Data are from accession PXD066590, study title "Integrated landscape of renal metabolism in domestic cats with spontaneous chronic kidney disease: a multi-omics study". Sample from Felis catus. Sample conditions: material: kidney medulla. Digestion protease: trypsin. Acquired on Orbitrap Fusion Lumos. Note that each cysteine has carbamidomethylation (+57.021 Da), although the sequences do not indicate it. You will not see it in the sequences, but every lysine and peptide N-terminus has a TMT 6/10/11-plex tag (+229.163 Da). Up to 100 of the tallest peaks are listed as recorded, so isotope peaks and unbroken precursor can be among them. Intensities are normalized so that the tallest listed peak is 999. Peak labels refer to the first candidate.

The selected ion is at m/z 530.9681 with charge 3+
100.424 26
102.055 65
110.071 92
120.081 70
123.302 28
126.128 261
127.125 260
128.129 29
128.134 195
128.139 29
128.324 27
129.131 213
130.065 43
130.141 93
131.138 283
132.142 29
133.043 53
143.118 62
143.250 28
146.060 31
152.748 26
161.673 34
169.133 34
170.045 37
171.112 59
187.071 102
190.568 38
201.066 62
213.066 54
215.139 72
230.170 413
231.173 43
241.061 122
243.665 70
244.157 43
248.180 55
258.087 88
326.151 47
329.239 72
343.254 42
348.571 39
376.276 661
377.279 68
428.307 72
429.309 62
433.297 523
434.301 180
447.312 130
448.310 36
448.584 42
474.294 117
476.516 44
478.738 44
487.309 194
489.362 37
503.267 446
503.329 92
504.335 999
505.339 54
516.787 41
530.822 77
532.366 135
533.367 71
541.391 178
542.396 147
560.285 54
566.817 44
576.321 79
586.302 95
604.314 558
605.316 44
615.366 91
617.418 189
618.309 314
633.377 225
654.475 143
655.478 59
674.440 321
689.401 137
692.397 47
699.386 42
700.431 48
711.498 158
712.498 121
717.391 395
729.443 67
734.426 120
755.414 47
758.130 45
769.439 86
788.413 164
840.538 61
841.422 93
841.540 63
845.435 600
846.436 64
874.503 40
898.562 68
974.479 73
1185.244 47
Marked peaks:
  376.276 y1 +K
  447.312 y2 +A
  504.335 y3 +G
  633.377 y4 +E
  618.309 b3 +WSD
  788.413 b5 +VA
  845.435 b6 +G
  487.309 y3-NH3
  244.157 y3-NH3²⁺
  615.366 y4-H2O
  102.055 E immonium
  230.170 tag ion
  126.128 reporter ion
  127.125 reporter ion
  128.129 reporter ion
  128.134 reporter ion
  128.139 reporter ion
  129.131 reporter ion
  130.141 reporter ion
  131.138 reporter ion
  132.142 reporter ion 13C
  231.173 tag ion 13C
  377.279 y1 13C
  505.339 y3 13C
  846.436 b6 13C
Top hit: WSDVAGLEGAK
Certainty: 99%
Other contenders: -
Mods: only the fixed ones
Formula: C66[13C]8H117N15[15N]2O21
Precursor mass error: +0.4 ppm
Share of listed intensity explained: 43%
Observed mass: 1589.882 Da
Order not shown by the fragments: W1-D3, V4-A5